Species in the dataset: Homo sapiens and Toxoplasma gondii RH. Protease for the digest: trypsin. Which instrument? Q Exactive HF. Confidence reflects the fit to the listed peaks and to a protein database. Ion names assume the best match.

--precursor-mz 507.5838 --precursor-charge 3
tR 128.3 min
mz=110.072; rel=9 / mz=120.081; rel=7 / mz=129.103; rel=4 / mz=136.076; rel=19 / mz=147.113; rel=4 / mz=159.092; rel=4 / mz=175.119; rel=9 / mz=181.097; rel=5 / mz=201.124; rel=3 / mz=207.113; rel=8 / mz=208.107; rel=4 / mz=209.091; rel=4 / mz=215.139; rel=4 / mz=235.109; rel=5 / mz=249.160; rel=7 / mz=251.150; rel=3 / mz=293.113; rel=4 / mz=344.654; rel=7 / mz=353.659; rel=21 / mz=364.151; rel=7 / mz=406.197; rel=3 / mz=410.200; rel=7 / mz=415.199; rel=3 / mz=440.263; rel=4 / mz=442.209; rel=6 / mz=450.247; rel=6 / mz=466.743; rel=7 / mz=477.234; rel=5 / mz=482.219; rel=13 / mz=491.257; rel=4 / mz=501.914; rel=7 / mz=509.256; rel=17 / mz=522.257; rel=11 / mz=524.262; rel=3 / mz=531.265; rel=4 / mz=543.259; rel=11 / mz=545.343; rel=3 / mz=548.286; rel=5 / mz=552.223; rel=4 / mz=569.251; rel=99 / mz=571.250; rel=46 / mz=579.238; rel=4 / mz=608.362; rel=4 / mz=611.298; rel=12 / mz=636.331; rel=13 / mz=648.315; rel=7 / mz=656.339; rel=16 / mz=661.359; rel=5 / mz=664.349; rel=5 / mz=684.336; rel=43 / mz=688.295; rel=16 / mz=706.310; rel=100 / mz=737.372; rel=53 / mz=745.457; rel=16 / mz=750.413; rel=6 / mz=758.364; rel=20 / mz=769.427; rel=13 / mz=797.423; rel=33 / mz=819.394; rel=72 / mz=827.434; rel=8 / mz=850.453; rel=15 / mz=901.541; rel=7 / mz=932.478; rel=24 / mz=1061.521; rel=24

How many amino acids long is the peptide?
12 residues long.

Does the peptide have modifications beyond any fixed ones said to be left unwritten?
Yes: carbamidomethylation on C11.

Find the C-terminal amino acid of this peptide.
Arginine, i.e. R.

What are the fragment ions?
y1 +R	175.119
y3 +FC[+57.0215]	482.219
y4 +S	569.251
y5 +H	706.310
y5^2+	353.659
y6 +L	819.394
y6^2+	410.200
y7 +I	932.478
y7^2+	466.743
y8 +E	1061.521
y8^2+	531.265
y10^2+ +AY	648.315
y4-NH3	552.223
y5-H2O	688.295
y5-H2O^2+	344.654
y8-H2O^2+	522.257
b2-H2O	208.107
b2-NH3	209.091
b4-H2O	442.209
b5-H2O	571.250
b6-H2O	684.336
b7-H2O	797.423
internal AY-CO	207.113
internal AY	235.109
internal LH	251.150
internal YE	293.113
internal AYE	364.151
internal YEI	406.197
internal AYEI	477.234
Imm-H	110.072
Imm-F	120.081
Imm-Y	136.076

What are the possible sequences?
1) QPAYEILHSFC[+57.0215]R, probability 0.99

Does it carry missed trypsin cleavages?
There are none.

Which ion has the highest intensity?
At m/z 706.310 the ion is y5, which denotes the last 5 residues (HSFCR), charge 1+.

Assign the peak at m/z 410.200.
The peak at m/z 410.200 is assigned to y6^2+, which represents the last 6 residues (LHSFCR), charge 2+.

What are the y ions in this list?
y1, y3, y4, y5, y6, y7, y8 and y10.